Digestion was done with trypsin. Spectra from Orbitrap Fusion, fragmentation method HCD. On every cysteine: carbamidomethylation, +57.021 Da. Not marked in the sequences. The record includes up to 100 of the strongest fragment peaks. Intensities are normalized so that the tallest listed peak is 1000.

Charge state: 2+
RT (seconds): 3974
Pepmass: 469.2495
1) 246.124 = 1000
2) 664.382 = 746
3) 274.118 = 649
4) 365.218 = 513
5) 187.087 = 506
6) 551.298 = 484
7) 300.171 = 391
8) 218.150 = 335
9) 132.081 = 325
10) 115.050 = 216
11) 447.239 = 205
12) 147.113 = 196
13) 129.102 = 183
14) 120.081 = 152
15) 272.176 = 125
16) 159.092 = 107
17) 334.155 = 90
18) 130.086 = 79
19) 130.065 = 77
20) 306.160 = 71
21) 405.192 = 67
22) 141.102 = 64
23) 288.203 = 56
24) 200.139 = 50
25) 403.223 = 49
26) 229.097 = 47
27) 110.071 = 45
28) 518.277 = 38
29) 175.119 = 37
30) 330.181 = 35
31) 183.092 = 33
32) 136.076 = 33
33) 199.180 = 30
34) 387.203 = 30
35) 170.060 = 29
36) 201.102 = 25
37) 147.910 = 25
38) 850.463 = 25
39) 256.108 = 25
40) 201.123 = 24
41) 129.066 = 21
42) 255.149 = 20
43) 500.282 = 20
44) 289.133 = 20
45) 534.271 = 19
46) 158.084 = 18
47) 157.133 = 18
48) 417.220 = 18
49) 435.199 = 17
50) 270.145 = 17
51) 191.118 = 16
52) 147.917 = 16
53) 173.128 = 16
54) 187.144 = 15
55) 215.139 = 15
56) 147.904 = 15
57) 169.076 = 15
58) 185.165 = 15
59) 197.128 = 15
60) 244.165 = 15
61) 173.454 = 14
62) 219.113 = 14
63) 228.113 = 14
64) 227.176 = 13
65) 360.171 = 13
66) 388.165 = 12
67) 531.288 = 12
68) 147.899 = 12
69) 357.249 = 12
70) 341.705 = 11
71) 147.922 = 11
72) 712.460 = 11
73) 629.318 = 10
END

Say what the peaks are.
147.113 (y1 +K), 218.150 (y2 +A), 365.218 (y3 +F), 551.298 (y4 +W), 664.382 (y5 +I), 850.463 (y6 +W), 274.118 (b2 +SW), 387.203 (b3 +I), 129.102 (y1-18), 130.086 (y1-17), 200.139 (y2-18), 201.123 (y2-17), 534.271 (y4-17), 417.220 (y6-17^2+), 256.108 (b2-18), 246.124 (a2), 191.118 (internal FA-28), 219.113 (internal FA), 272.176 (internal WI-28), 300.171 (internal WI), 306.160 (internal WF-28), 334.155 (internal WF), 405.192 (internal WFA), 447.239 (internal IWF), 518.277 (internal IWFA), 120.081 (imm. F), 159.092 (imm. W)

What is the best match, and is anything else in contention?
SWIWFAK (confidence 99%)

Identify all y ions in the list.
y1, y2, y3, y4, y5 and y6.

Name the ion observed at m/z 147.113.
Ion: y1. m/z: 147.113. Corresponds to the last residue (K), charge 1+.

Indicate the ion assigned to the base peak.
It is a2 at m/z 246.124: the first 2 residues (SW), charge 1+, minus CO.

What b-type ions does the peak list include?
b2 and b3.